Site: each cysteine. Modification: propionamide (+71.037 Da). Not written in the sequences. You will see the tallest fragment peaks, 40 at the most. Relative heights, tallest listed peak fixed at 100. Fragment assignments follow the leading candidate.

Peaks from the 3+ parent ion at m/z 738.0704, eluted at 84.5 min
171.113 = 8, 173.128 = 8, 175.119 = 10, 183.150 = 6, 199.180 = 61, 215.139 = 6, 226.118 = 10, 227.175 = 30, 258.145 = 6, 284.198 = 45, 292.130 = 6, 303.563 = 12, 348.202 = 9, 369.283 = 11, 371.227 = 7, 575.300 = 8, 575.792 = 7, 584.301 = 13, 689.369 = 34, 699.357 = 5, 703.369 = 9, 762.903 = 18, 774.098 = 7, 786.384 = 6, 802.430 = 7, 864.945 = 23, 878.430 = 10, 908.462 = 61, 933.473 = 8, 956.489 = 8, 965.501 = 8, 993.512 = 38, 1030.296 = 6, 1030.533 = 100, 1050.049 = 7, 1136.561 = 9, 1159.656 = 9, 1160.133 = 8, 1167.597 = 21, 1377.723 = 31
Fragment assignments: y(9) = 1030.533; y(16)^2+ = 908.462; a(2) = 199.180; b(3) = 284.198; y(18)^2+ = 993.512; y(12)^2+ = 689.369; y(12) = 1377.723; b(2) = 227.175; y(15)^2+ = 864.945; y(10) = 1167.597; y(13)^2+ = 762.903; y(10)^2+ = 584.301; y(1) = 175.119; y(6) = 703.369; internal PLH = 348.202; y(17)-NH3^2+ = 956.489; y(10)-H2O^2+ = 575.300; y(8) = 933.473; internal LG = 171.113; internal LGLS = 371.227; y(10)-NH3^2+ = 575.792; y(19)^2+ = 1050.049; y(7) = 802.430; internal SGF = 292.130; internal GLS = 258.145; internal IT = 215.139
Suggested sequence: LLGLSGFFPLHPMVITNAER
Certainty: very high
Theoretical neutral mass: 2211.1874 Da; Mass error: +0.9 ppm; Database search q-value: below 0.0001; Protein: Small ribosomal subunit protein bS16m (MRPS16, P82915); Protein positions: 90-109; Organism: Bos taurus; Observed mass: 2211.189 Da

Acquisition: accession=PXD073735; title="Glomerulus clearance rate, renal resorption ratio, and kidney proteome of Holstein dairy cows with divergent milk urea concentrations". Biological source: Bos taurus. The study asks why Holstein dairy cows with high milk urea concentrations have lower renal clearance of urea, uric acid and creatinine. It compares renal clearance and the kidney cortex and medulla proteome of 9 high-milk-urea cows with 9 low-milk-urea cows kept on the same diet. Protease for the digest: trypsin. The data come from Q Exactive HF.